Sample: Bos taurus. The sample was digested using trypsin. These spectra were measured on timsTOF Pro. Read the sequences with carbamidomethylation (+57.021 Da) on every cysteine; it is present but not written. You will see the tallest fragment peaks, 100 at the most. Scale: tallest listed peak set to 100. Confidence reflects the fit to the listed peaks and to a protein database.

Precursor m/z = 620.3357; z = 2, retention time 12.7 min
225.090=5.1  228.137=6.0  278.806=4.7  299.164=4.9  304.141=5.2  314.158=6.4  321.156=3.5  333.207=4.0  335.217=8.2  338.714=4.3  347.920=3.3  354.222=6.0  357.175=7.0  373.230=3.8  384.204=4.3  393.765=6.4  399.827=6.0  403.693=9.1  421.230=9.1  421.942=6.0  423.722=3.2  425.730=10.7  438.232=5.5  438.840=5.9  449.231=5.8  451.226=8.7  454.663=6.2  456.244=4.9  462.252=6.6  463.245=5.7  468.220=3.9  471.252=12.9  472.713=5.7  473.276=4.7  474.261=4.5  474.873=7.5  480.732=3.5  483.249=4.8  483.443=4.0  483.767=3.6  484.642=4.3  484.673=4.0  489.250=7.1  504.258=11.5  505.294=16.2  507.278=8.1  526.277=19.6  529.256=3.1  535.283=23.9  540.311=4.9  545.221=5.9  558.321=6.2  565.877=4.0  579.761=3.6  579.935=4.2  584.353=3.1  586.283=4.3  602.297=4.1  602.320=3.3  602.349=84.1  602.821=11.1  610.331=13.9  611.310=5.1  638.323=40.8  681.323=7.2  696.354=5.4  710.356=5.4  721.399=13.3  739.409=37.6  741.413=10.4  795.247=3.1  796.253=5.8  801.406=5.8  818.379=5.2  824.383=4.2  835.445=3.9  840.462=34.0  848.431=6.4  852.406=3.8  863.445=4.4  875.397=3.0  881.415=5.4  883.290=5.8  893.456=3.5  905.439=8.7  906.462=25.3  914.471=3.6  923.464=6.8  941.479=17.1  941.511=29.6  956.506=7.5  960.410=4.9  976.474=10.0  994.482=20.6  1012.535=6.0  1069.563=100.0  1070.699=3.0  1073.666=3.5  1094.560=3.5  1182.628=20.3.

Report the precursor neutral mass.
With 1.00728 as the proton mass, (m/z − 1.00728) × 2 = 1238.657 Da.

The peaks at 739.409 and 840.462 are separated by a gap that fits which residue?
The residue mass of threonine (T) is 101.048, which matches the gap of 101.053.

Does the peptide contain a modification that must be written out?
The answer is no.

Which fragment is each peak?
b3 228.137 | y3 333.207 | PTAS internal 357.175 | PTASV internal 456.244 | y9-18^2 462.252 | y9^2 471.252 | b6-18 483.249 | y5 505.294 | y11-18^2 526.277 | y11^2 535.283 | y6 602.349 | a7 610.331 | b7 638.323 | y7-18 721.399 | y7 739.409 | y8 840.462 | y9 941.511 | b11-18 976.474 | b11 994.482 | y10 1012.535 | y11 1069.563 | y12 1182.628

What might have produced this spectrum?
GLGATTHPTASVK
Confidence: 99%